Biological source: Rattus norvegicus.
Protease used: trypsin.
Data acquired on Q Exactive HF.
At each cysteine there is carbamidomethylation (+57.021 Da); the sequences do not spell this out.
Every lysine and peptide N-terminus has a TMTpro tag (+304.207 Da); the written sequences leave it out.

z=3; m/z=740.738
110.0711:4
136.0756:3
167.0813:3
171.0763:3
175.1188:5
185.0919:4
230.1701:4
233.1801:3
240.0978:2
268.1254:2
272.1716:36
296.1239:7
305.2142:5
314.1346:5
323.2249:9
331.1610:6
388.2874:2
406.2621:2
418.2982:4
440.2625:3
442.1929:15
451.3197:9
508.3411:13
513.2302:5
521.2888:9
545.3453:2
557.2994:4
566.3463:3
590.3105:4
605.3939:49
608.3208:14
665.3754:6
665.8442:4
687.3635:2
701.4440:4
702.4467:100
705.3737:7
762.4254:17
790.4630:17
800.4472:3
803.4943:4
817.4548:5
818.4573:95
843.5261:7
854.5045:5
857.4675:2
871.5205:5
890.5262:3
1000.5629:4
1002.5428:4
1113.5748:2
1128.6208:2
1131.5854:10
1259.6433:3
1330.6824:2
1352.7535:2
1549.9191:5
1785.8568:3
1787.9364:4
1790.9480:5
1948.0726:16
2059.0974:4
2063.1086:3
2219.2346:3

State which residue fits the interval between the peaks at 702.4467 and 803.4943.
The two peaks differ by 101.0476; this matches threonine (T), residue mass 101.0477.

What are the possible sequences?
TDSPLPSEQASTPPGK
Conf.: near certain, 99%

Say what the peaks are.
167.08 internal SP-H2O
185.09 internal SP
296.12 internal PSE-H2O
305.21 tag ion
314.13 internal PSE
406.26 b1
442.19 internal PSEQ
451.32 y1
508.34 y2
513.23 internal PSEQA
521.29 b2
590.31 b3-H2O
605.39 y3
608.32 b3
687.36 b4-H2O
702.45 y4
705.37 b4
790.46 a5
800.45 b5-H2O
803.49 y5
818.46 b5
890.53 y6
1002.54 b7
1113.57 b8-H2O
1131.59 b8
1259.64 b9
1330.68 b10

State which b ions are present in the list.
b1, b2, b3, b4, b5, b7, b8, b9 and b10.

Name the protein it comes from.
Transmembrane protein 115 (Predicted) (Tmem115, A6I2X2), residues 318 to 333.

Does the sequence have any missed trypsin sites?
Zero.